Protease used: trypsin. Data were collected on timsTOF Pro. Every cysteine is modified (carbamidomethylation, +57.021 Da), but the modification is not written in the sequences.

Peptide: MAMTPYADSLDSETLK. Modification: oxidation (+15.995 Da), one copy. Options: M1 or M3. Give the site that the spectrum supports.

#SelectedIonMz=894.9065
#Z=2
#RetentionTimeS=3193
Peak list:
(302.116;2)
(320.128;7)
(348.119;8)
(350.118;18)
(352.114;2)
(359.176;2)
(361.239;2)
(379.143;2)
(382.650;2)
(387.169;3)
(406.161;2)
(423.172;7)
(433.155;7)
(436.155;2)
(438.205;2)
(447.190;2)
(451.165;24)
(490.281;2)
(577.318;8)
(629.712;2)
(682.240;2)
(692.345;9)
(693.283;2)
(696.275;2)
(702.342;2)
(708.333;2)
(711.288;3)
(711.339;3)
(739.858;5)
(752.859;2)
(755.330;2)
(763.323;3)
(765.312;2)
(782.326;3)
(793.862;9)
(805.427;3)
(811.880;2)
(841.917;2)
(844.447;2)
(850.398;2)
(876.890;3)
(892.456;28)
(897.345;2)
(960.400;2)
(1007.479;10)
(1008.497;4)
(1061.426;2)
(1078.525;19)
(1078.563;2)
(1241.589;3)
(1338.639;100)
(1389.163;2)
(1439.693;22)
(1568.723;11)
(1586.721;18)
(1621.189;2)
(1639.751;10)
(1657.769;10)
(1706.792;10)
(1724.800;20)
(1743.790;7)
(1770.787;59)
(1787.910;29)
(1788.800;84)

The ion evidence from y14++ at 793.862, y14+ at 1586.721 and y15+ at 1657.769 matches a modified M3 and not a modification on M1. It sits on M3: MAM[+15.9949]TPYADSLDSETLK.

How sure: very strong, 99%
Ion assignments: 302.12 internal AM[+15.9949]T-H2O | 320.13 internal AM[+15.9949]T | 350.12 b3+ | 361.24 y3+ | 387.17 b4-CH4SO+ | 423.17 a4+ | 433.16 b4-H2O+ | 447.19 internal PYAD | 451.17 b4+ | 490.28 y4+ | 577.32 y5+ | 692.35 y6+ | 693.28 b6-H2O+ | 711.29 b6+ | 711.34 y13-H2O++ | 782.33 b7+ | 793.86 y14++ | 805.43 y7+ | 892.46 y8+ | 897.35 b8+ | 1007.48 y9+ | 1078.53 y10+ | 1241.59 y11+ | 1338.64 y12+ | 1439.69 y13+ | 1568.72 y14-H2O+ | 1586.72 y14+ | 1639.75 y15-H2O+ | 1657.77 y15+ | 1788.80 parent+